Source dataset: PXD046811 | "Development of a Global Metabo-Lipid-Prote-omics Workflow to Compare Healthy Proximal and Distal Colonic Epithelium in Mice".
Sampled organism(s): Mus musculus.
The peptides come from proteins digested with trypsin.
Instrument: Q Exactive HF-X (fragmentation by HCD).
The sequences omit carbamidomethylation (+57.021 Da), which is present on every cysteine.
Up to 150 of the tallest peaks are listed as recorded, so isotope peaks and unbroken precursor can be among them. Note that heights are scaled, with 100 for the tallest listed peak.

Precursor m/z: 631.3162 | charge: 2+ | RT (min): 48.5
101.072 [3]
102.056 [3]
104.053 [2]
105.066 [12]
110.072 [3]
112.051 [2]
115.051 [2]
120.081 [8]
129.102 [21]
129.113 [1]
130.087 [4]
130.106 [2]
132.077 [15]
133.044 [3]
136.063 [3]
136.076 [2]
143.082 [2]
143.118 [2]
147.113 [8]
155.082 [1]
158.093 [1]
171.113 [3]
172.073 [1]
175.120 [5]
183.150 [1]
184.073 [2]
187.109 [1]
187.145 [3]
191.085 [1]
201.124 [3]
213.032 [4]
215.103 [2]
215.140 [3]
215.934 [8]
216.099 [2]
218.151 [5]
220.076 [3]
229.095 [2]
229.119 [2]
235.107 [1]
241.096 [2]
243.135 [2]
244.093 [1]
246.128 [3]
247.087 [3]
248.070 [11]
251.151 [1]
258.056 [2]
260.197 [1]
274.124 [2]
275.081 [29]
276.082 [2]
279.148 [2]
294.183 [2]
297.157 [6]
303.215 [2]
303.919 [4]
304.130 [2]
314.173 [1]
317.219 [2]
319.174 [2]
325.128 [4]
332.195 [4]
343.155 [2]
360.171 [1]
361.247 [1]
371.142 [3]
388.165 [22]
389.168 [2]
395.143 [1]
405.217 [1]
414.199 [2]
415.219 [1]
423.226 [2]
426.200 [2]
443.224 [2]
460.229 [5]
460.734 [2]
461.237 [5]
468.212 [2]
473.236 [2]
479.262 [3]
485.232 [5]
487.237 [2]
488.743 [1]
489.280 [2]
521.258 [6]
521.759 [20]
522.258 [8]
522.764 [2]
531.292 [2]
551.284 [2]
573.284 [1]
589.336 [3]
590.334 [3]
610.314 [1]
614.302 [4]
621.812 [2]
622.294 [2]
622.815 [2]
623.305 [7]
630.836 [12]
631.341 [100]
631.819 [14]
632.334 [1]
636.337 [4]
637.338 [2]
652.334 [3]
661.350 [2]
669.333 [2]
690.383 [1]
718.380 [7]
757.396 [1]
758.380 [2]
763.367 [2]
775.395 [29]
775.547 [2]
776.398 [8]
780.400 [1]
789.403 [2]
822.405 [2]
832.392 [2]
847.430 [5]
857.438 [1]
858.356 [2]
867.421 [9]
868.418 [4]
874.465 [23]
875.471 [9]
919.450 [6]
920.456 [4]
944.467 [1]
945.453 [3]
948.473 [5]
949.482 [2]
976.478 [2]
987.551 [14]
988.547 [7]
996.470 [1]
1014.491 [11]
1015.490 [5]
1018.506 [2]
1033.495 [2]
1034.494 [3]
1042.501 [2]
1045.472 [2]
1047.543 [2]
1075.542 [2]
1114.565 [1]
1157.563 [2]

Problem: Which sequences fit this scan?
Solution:
#1 NCLVGENNTLK (99%)

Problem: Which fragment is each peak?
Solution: 102.056 imm E | 129.102 y1-H2O | 130.087 y1-NH3 | 130.106 y1-H2O isotope | 133.044 imm C(cam) | 147.113 y1 | 247.087 a2 | 258.056 b2-NH3 | 260.197 y2 | 275.081 b2 | 276.082 b2 isotope | 360.171 a3 | 361.247 y3 | 371.142 b3-NH3 | 388.165 b3 | 389.168 b3 isotope | 443.224 internal NNTL | 487.237 b4 | 589.336 y5 | 718.380 y6 | 775.395 y7 | 776.398 y7 isotope | 857.438 y8-NH3 | 874.465 y8 | 875.471 y8 isotope | 987.551 y9 | 988.547 y9 isotope
Further peaks fit a co-eluting peptide: VDVTEQTGLSGR (2+, m/z 631.32): 175.120 y1 | 215.103 b2 | 314.173 b3 | 319.174 y3 | 415.219 b4 | 489.280 y5 | 847.430 y8 | 948.473 y9 | 1047.543 y10